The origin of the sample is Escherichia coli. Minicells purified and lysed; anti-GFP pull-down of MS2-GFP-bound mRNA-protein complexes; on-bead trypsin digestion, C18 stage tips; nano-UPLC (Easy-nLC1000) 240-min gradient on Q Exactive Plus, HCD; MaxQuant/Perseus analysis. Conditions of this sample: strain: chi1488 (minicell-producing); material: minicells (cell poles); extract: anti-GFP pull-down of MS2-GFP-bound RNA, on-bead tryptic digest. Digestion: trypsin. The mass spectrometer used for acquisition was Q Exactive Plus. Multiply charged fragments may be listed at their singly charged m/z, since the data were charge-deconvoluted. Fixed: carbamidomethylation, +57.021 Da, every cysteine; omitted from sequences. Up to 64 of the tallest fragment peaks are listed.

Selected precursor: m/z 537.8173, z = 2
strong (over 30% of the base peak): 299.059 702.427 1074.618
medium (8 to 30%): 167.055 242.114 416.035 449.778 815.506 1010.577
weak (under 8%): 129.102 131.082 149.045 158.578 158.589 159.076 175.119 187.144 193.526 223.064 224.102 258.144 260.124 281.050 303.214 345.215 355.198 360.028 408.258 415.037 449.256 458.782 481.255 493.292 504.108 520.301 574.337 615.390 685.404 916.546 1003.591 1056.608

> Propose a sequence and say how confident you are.
ASTISNVVRK, 99%

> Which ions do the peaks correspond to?
129.102 = y1-18 | 131.082 = a2 | 159.076 = b2 | 242.114 = b3-18 | 260.124 = b3 | 303.214 = y2 | 355.198 = b4-18 | 408.258 = y7^2 | 449.778 = y8-18^2 | 458.782 = y8^2 | 493.292 = y9-18^2 | 615.390 = y5 | 685.404 = y6-17 | 702.427 = y6 | 815.506 = y7 | 1003.591 = y9

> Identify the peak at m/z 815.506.
The peak at m/z 815.506 is the ion y7, which here means the last 7 residues (ISNVVRK), charge 1+.